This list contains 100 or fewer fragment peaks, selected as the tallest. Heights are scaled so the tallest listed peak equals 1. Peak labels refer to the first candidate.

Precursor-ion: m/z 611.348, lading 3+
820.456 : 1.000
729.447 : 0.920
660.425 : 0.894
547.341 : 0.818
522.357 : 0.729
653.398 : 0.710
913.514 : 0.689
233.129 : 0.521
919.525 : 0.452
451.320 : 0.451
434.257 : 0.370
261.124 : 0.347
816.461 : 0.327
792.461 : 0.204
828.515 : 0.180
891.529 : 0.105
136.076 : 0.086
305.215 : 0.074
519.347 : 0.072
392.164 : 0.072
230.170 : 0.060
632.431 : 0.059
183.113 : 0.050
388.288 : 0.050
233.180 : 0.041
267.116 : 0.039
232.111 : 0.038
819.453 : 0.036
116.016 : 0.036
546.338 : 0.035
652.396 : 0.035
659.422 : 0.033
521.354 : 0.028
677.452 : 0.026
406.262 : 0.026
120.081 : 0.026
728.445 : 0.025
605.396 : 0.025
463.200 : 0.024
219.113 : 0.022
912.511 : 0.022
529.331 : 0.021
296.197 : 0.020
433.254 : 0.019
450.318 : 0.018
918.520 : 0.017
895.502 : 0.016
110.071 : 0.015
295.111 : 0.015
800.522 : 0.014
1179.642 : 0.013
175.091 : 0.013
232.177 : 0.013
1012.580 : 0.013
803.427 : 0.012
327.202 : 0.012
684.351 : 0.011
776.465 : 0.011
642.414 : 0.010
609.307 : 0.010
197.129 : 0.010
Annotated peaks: 451.320 y1 +K[+304.2071], 522.357 y2 +A, 653.398 y3 +M, 327.202 y3^2+, 816.461 y4 +Y, 913.514 y5 +P, 1012.580 y6 +V, 434.257 b1 +[+304.2071]-E, 547.341 b2 +L, 660.425 b3 +I, 820.456 b4 +C[+57.0215], 919.525 b5 +V, 1179.642 b7 +PY, 529.331 b2-H2O, 642.414 b3-H2O, 406.262 a1, 519.347 a2, 632.431 a3, 792.461 a4, 891.529 a5, 197.129 int VP, 233.129 int PY-CO, 261.124 int PY, 267.116 int YM-CO, 295.111 int YM, 392.164 int PYM, 463.200 int PYMA, 136.076 Y immonium, 305.215 intact tag
Rank 1: [+304.2071]-ELIC[+57.0215]VPYMAK[+304.2071]
Estimated confidence: possible
Lower-ranked matches: [+304.2071]-EIIC[+57.0215]VPYMAK[+304.2071] (possible)
The I/L forms fit the peaks equally well.
Observed mass: 1831.022 Da

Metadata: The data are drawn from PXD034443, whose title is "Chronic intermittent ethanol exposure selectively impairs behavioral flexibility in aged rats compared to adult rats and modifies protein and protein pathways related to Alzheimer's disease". The sample was prepared from Rattus norvegicus. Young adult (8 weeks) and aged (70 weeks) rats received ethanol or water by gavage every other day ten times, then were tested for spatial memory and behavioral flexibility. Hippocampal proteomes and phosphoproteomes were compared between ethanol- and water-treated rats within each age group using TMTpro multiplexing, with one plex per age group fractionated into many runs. Sample details: material: hippocampus; time: young adult (8 weeks old at start); tmt mix: ethanol gavage and water gavage rats; fraction: 11. Enzyme used for proteolysis: trypsin. For these measurements the instrument was Q Exactive HF.